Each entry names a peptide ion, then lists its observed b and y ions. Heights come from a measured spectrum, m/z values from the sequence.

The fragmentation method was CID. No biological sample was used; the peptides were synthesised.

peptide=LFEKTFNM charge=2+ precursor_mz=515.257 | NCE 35
(150.058; 2) = y1
(261.160; 32) = b2
(264.101; 6) = y2
(390.202; 8) = b3
(411.170; 2) = y3
(440.732; 10) = b7^2+
(458.715; 6) = y7^2+
(619.345; 3) = b5
(640.312; 16) = y5
(766.413; 10) = b6
(769.355; 100) = y6
(880.456; 18) = b7
(916.423; 9) = y7

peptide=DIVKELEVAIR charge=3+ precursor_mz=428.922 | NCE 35
(229.118; 17) = b2
(288.203; 5) = y2
(328.187; 2) = b3
(350.721; 1) = y6^2+
(359.240; 13) = y3
(414.229; 7) = b7^2+
(415.243; 4) = y7^2+
(458.309; 11) = y4
(463.763; 6) = b8^2+
(479.290; 6) = y8^2+
(499.282; 3) = b9^2+
(528.824; 100) = y9^2+
(587.351; 1) = y5
(698.408; 2) = b6
(827.451; 7) = b7

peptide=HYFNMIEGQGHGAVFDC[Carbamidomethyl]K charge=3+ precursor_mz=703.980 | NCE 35
(301.130; 18) = b2
(307.143; 30) = y2
(422.170; 4) = y3
(448.198; 2) = b3
(467.216; 5) = y8^2+
(495.727; 2) = y9^2+
(562.241; 2) = b4
(569.239; 8) = y4
(588.267; 13) = y11^2+
(589.258; 4) = b10^2+
(652.788; 4) = y12^2+
(657.788; 11) = b11^2+
(668.307; 6) = y5
(686.299; 10) = b12^2+
(693.281; 8) = b5
(721.817; 10) = b13^2+
(739.344; 3) = y6
(771.351; 16) = b14^2+
(774.850; 5) = y14^2+
(796.366; 17) = y7
(806.365; 6) = b6
(831.872; 15) = y15^2+
(844.886; 8) = b15^2+
(902.399; 100) = b16^2+
(905.406; 79) = y16^2+
(933.425; 4) = y8
(935.408; 9) = b7
(982.414; 6) = b17^2+
(986.938; 38) = y17^2+
(990.446; 7) = y9
(992.429; 3) = b8
(1120.488; 3) = b9
(1175.526; 4) = y11
(1177.510; 5) = b10
(1304.569; 3) = y12

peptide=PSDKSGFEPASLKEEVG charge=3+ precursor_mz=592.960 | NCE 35
(175.108; 2) = y2
(185.092; 1) = b2
(300.119; 4) = b3
(304.150; 1) = y3
(360.172; 4) = b7^2+
(381.206; 1) = y7^2+
(416.724; 2) = y8^2+
(424.693; 27) = b8^2+
(428.214; 22) = b4
(433.193; 4) = y4
(465.251; 100) = y9^2+
(473.219; 25) = b9^2+
(508.738; 38) = b10^2+
(515.246; 2) = b5
(529.772; 6) = y10^2+
(552.254; 25) = b11^2+
(561.288; 19) = y5
(572.267; 8) = b6
(603.306; 2) = y11^2+
(608.796; 13) = b12^2+
(631.817; 2) = y12^2+
(672.843; 7) = b13^2+
(674.372; 18) = y6
(675.333; 7) = y13^2+
(719.336; 11) = b7
(737.365; 8) = b14^2+
(739.380; 5) = y14^2+
(761.404; 46) = y7
(796.894; 12) = y15^2+
(801.886; 86) = b15^2+
(832.441; 16) = y8
(840.410; 26) = y16^2+
(848.378; 78) = b8
(851.420; 33) = b16^2+
(929.494; 32) = y9
(1016.468; 2) = b10

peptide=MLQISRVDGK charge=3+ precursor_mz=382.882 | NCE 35
(204.134; 13) = y2
(245.132; 14) = b2
(331.185; 4) = y6^2+
(365.207; 3) = b6^2+
(373.190; 5) = b3
(451.756; 100) = y8^2+
(472.255; 14) = b8^2+
(508.298; 43) = y9^2+